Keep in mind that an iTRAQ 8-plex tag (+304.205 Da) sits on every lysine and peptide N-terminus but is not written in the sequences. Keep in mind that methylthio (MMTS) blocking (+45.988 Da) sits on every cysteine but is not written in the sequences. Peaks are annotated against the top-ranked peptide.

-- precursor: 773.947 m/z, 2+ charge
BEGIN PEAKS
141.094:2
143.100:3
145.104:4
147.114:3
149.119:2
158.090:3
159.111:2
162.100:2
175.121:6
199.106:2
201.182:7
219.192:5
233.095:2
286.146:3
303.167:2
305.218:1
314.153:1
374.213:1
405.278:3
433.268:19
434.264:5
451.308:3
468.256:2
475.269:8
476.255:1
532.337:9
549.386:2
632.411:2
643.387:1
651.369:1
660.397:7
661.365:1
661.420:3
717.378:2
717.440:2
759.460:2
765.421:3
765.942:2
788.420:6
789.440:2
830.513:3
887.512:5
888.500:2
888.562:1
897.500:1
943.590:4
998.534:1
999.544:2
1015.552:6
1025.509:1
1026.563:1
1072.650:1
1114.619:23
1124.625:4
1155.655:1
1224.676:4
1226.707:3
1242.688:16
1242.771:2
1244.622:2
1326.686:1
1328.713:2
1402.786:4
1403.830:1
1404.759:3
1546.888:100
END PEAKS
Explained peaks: precursor 1546.888; y10 1114.619; b1 433.268; b2 532.337; y4 475.269; b3 660.397; y9 1015.552; y1 175.121; y7 788.420; b6 943.590; precursor-NH3²⁺ 765.421; y2-NH3 286.146; b5 830.513; y1-NH3 158.090; b9-H2O 1226.707; a1 405.278; y6 717.378; b4 759.460; a3 632.411; b8-H2O 1155.655; y3 374.213; b7 1072.650; y9-NH3 998.534
Ranking: {"QVQVALETAQR": 0.99}
Modifications: only the fixed ones
Monoisotopic mass: 1545.8782 Da
Cleavages seen: 9 of 10
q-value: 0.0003
From protein: Plectin (PLEC, Q15149)
Measured neutral mass: 1545.879 Da
Order taken from the database: A9-Q10

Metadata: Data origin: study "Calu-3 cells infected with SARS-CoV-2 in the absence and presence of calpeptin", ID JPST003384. The sample analysed here came from Homo sapiens. Conditions of this sample: strain: Calu-3; material: cells. The proteins had been digested by trypsin. The peptides were measured on TripleTOF 5600.